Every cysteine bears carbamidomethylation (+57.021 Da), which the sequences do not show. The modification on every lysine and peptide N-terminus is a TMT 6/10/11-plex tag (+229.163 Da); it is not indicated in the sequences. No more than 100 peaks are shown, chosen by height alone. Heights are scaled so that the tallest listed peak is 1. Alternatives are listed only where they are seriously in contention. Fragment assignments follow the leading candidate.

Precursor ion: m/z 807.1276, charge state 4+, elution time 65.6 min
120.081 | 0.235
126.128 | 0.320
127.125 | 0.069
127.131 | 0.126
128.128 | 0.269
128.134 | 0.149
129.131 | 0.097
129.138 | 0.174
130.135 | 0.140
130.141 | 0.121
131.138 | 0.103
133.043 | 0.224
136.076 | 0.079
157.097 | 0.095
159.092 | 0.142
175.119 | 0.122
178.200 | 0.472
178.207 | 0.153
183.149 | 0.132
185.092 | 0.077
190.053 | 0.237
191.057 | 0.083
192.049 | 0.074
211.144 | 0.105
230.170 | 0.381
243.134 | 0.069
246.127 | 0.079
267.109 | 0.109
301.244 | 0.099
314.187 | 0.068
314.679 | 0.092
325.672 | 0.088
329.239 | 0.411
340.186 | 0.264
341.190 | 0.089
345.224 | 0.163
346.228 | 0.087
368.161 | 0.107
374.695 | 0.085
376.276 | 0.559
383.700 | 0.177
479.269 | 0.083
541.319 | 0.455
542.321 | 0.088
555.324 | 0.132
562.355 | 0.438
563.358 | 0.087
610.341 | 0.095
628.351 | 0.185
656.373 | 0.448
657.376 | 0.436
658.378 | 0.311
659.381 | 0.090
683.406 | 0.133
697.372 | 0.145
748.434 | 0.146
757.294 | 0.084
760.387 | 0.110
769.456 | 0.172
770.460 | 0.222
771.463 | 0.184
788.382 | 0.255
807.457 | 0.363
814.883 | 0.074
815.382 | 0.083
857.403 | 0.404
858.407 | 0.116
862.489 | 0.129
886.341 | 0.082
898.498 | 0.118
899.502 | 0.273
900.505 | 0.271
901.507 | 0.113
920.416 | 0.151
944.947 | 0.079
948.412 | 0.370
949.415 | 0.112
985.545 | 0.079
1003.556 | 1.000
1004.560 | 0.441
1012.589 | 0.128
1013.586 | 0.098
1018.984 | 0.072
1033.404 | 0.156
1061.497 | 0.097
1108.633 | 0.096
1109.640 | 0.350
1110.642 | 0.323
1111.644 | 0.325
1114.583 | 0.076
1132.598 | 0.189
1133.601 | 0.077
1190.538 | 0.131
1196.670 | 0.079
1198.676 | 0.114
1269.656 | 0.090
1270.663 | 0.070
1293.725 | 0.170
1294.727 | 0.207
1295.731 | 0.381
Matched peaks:
1003.56,y6
376.28,y1
541.32,b3
1004.56,y6 13C
562.36,y2
329.24,b1
230.17,whole tag
948.41,b6
126.13,reporter ion
128.13,reporter ion
788.38,b5
120.08,imm(F)
133.04,imm(C(cam))
1132.60,y7
628.35,b4
129.14,reporter ion
920.42,a6
128.13,reporter ion
748.43,y3
159.09,imm(W)
130.14,reporter ion
1190.54,b8
127.13,reporter ion
130.14,reporter ion
949.42,b6 13C
760.39,a5
131.14,reporter ion
301.24,a1
129.13,reporter ion
1061.50,b7
610.34,b4-H2O
1269.66,y8
542.32,b3 13C
563.36,y2 13C
985.55,y6-H2O
944.95,y14^2
1133.60,y7 13C
1114.58,y7-H2O
1270.66,y8 13C
127.13,reporter ion
Best candidate: VPDSCCLEFSDSCGLHEPGTWWK (confidence 0.99)
PTMs: only the fixed ones
Chemical formula: C136[13C]8H211N33[15N]2O43S3
Calculated monoisotopic mass: 3224.4771 Da
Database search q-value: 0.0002
Protein: Tetraspanin-4 (Tspan4, Q9DCK3)
Precursor neutral mass: 3224.481 Da
Residues the ladder does not order: P2-D3, S10-L15, P18-T20

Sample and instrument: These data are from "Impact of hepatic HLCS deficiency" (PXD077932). The material is from Mus musculus. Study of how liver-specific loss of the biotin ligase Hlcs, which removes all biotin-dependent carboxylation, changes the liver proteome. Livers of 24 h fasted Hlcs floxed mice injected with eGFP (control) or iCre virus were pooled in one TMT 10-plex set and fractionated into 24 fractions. Sample details: run type: fraction series; material: liver; genotype: Hlcs floxed; time: 24 h fasted; tmt mix: eGFP-injected control and iCre-injected Hlcs liver knockout; fraction: 4. Proteolysis: trypsin. Setup: Orbitrap Fusion Lumos, HCD.